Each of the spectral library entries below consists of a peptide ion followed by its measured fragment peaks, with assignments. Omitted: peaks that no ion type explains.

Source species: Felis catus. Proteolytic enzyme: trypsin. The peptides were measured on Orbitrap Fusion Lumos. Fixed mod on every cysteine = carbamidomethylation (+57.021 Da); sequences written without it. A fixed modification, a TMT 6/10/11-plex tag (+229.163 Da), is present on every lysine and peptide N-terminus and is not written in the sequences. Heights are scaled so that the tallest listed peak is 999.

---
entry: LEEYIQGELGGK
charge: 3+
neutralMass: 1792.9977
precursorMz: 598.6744
mzs: [101.070,102.055,136.075,186.087,228.134,230.170,297.119,315.129,376.275,433.296,472.294,490.318,573.343,601.338,603.401,732.444,736.405,764.401,789.465,877.484,1005.546,1006.546,1062.567,1191.606]
intensities: [93,62,225,52,53,295,55,49,453,255,61,904,72,391,287,51,95,999,176,491,54,56,85,142]
assignment: ["Q immonium","E immonium","Y immonium","int. QG","int. LGG","whole tag","int. QGE-H2O","int. QGE","y1","y2","b2","y3","a3","b3","y4","y5","a4","b4","y6","b5","b6","b6 iso1","b7","b8"]
Confidence in the match: 99%